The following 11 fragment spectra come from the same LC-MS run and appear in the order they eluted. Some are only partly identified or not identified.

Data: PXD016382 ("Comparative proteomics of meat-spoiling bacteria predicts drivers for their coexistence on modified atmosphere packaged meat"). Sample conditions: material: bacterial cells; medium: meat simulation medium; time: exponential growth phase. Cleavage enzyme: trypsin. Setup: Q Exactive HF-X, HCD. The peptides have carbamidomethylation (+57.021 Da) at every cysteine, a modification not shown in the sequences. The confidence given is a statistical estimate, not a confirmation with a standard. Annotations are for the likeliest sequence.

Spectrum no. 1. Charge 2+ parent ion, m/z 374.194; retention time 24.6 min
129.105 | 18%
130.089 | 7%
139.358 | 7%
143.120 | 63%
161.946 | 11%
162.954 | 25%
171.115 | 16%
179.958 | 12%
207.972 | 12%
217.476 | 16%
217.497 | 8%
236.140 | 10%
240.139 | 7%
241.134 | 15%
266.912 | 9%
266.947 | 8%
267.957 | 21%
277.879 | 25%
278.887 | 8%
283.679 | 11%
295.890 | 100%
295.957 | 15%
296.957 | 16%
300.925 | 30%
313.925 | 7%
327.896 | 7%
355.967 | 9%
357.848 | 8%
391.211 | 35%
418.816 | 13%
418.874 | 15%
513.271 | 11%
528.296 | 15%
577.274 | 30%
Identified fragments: none
Matches: no reliable match

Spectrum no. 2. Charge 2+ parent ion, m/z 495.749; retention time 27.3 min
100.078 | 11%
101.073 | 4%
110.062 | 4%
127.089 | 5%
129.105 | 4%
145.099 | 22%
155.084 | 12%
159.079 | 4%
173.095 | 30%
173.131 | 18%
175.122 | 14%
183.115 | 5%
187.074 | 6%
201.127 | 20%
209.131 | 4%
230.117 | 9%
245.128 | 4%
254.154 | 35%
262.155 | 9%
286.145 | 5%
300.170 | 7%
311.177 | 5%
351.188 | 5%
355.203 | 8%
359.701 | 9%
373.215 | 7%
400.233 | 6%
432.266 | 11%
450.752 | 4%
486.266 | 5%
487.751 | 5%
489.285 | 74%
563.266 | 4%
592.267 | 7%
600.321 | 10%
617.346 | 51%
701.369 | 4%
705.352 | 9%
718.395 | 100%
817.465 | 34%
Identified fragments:
592.267: y5
705.352: y6
187.074: b2
286.145: b3
159.079: a2
Matches:
- DAVISDQDK (confidence 30%)
- something else (confidence 70%)

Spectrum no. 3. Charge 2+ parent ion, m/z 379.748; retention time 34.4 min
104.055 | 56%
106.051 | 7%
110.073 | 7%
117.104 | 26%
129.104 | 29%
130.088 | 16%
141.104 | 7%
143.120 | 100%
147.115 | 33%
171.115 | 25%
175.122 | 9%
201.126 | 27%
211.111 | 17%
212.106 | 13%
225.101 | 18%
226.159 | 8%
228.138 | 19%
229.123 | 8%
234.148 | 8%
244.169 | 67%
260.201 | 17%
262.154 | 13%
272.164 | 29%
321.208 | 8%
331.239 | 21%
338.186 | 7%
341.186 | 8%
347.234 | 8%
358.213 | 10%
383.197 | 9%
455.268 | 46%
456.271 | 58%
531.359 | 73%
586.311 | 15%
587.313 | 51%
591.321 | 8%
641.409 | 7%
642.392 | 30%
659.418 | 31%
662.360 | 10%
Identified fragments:
147.115: y1
260.201: y2
331.239: y3
531.359: y5
659.418: y6
228.138: b2
129.104: y1-H2O
130.088: y1-NH3
641.409: y6-H2O
642.392: y6-NH3
321.208: y6-H2O++
211.111: b2-NH3
272.164: int SIA
Matches:
- VQSIALK (confidence 90%)
Modifications: none; Calculated monoisotopic mass: 757.4698 Da; Stretches of unproven order: S3-I4

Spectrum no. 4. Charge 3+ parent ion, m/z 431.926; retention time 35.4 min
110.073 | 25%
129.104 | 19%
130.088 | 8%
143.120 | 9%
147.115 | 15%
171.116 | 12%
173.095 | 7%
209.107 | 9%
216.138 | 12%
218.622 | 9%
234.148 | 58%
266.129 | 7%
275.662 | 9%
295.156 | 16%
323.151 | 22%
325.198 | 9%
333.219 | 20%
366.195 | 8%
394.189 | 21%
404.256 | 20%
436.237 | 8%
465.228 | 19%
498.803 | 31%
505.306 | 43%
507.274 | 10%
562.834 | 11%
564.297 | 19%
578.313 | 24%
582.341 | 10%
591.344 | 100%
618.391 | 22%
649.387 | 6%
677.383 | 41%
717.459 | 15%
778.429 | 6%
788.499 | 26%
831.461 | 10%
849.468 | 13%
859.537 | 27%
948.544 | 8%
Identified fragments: none
Matches: unassigned

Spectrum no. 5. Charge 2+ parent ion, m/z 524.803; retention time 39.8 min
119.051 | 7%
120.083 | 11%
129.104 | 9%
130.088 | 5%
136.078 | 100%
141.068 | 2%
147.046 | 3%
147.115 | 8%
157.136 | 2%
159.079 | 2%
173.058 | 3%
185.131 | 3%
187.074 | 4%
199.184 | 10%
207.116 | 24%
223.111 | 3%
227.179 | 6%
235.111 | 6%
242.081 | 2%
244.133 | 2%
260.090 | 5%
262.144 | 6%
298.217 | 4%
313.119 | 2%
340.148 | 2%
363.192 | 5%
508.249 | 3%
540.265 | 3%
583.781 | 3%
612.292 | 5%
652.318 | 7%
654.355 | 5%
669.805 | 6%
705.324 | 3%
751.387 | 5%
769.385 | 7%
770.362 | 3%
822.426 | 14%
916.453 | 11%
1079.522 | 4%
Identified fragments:
652.318: y6
751.387: y7
822.426: y8
227.179: b2
298.217: b3
199.184: a2
Matches:
- IIAVGTTSMR (confidence 70%)
- something else (confidence 30%)
Likely interfering peptide: YADGSYFDKYTDK [z=3] - y1 147.115, b2 235.111, y2 262.144, y3 363.192, y5 654.355, y6 769.385, y7 916.453, y8 1079.522

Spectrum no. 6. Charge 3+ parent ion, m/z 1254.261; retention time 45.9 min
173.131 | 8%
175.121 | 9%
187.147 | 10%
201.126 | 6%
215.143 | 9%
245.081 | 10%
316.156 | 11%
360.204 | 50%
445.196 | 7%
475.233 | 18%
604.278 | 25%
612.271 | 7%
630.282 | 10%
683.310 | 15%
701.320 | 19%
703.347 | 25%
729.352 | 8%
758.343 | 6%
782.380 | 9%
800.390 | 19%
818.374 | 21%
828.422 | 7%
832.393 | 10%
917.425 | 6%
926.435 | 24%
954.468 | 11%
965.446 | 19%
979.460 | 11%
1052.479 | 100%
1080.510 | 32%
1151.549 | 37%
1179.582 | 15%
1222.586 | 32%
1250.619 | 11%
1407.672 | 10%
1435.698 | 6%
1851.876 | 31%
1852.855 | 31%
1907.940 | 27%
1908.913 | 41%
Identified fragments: none
Matches: no confident match

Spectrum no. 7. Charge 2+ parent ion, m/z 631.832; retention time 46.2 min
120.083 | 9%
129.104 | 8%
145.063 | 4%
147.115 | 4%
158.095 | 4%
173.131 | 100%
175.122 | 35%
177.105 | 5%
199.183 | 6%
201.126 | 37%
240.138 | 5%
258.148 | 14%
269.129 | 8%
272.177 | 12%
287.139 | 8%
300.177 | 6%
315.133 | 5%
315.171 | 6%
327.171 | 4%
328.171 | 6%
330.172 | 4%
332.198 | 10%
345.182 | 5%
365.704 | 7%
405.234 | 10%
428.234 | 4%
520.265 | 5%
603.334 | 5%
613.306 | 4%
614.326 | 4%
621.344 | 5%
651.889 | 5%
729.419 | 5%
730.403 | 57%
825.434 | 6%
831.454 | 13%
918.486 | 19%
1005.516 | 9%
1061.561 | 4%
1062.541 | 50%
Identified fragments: none
Matches: not identified

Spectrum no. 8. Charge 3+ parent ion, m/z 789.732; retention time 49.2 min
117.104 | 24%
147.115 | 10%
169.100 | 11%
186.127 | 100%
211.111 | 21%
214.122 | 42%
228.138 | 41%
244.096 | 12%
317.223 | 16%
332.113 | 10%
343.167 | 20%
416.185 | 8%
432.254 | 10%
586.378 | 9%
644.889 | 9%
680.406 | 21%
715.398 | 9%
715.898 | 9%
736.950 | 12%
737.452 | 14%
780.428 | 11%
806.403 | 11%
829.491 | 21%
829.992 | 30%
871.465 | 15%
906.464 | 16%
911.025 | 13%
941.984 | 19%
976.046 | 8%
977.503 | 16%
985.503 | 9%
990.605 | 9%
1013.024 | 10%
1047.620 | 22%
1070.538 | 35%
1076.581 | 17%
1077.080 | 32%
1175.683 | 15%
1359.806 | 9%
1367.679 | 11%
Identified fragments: none
Matches: unknown

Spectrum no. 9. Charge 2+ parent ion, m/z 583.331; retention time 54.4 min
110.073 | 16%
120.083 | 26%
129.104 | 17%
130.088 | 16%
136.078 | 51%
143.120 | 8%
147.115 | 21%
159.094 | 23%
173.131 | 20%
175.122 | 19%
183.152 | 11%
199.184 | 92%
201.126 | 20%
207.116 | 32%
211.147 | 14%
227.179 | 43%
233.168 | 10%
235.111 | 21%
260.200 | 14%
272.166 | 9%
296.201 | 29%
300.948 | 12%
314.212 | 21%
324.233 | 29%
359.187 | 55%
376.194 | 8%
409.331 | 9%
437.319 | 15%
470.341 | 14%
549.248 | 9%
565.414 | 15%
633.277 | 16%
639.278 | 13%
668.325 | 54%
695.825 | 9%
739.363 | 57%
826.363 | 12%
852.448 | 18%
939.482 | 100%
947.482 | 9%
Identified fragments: none
Matches: not identified

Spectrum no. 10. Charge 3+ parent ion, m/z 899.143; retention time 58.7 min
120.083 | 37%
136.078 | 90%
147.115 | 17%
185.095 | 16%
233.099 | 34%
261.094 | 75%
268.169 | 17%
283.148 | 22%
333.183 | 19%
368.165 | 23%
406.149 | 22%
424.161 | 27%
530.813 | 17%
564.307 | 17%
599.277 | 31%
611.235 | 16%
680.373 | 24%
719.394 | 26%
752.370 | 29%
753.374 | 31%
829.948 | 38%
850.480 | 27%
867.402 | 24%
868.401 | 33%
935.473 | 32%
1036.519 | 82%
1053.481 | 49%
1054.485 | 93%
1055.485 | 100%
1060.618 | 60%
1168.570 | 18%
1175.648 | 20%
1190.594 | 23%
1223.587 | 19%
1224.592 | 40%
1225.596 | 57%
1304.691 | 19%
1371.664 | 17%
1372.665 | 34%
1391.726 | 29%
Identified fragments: none
Matches: no peptide assigned

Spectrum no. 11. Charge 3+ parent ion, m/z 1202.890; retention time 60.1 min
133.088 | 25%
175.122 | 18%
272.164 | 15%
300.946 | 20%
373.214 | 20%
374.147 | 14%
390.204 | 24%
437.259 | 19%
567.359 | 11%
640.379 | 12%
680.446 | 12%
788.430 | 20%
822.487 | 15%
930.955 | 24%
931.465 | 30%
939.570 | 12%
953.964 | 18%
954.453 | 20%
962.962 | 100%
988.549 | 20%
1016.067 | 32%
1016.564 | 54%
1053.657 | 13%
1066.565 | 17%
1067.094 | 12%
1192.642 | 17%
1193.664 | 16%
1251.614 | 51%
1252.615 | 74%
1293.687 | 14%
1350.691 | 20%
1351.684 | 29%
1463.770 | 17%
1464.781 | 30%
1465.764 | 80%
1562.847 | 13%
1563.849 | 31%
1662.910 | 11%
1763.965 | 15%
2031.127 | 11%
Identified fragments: none
Matches: none found